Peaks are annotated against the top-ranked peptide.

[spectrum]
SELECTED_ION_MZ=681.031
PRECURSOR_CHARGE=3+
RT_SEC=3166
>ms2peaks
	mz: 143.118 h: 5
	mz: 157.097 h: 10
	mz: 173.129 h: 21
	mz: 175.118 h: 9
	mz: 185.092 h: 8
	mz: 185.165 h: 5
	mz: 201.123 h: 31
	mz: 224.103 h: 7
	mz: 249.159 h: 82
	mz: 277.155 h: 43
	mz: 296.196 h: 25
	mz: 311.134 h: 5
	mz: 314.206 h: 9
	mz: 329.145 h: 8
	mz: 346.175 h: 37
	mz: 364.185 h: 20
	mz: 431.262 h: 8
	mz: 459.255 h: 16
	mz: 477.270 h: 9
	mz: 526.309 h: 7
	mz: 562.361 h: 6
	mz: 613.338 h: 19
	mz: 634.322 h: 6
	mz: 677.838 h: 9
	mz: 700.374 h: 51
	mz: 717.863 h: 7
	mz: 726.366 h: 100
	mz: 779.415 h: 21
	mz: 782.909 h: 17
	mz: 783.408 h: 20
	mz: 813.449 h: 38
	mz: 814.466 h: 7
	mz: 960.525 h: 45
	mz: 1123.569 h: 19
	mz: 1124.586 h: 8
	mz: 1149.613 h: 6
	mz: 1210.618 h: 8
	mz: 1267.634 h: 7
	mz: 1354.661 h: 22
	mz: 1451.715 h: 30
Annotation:
  175.118 y(1) +R
  526.309 y(4) +HLT
  613.338 y(5) +S
  700.374 y(6) +S
  813.449 y(7) +L
  960.525 y(8) +F
  1123.569 y(9) +Y
  1210.618 y(10) +S
  1267.634 y(11) +G
  634.322 y(11)²⁺
  1354.661 y(12) +S
  677.838 y(12)²⁺
  1451.715 y(13) +P
  726.366 y(13)²⁺
  782.909 y(14)²⁺ +L
  277.155 b(2) +YL
  364.185 b(3) +S
  477.270 b(4) +L
  717.863 y(13)-NH3²⁺
  346.175 b(3)-H2O
  459.255 b(4)-H2O
  249.159 a(2)
  157.097 internal PS-CO
  173.129 internal LS-CO
  185.092 internal PS
  201.123 internal LS
  296.196 internal LSL-H2O
  314.206 internal LSL
  329.145 internal PSGS
  783.408 y(14)²⁺ iso1
Suggested sequence: YLSLLPSGSYFLSSHLTR - secure, 99%
Molecular formula: C95H145N23O27
Calculated monoisotopic mass: 2040.0680 Da
Explained intensity: 91%
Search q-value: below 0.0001
Neutral mass: 2040.071 Da
Residues the ladder does not order: Y1-L2, H15-T17

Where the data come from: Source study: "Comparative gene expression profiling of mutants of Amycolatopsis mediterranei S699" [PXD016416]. Origin (species): Amycolatopsis mediterranei S699. Proteome profiling compares wild type Amycolatopsis mediterranei S699 with the mutant DCO#34, which produces 24-desmethylrifamycin B, at 42 h and 96 h of growth to study how rifamycin and its analog are made. A strain that does not produce the analog serves as negative control. Sample conditions: material: cells. Digestion protease: trypsin. MS instrument: Q Exactive.